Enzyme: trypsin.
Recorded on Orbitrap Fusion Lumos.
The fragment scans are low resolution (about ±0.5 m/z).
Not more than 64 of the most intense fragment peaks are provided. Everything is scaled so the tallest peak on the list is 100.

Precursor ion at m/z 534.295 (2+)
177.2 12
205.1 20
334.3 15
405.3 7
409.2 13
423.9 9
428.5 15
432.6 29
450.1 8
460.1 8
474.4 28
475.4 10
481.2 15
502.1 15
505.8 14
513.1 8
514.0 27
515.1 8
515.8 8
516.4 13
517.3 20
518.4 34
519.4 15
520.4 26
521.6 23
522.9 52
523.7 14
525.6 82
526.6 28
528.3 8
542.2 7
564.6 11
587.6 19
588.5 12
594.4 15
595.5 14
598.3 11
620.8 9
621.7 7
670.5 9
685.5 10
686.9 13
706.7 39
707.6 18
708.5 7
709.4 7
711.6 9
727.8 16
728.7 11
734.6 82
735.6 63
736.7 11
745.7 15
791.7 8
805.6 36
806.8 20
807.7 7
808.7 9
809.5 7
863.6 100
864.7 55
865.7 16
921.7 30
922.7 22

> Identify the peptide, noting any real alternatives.
GFEFIDVIK
Est. probability: 99%

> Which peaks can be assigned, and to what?
177.2,a2
205.1,b2
334.3,b3
432.6,y7++
474.4,y4
475.4,y4 M+1
481.2,b4
525.6,precursor-H2O++
587.6,y5
594.4,b5
709.4,b6
734.6,y6
863.6,y7
864.7,y7 M+1
921.7,b8
922.7,b8 M+1

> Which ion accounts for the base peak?
m/z 863.6 corresponds to y7, i.e. the last 7 residues (EFIDVIK), charge 1+.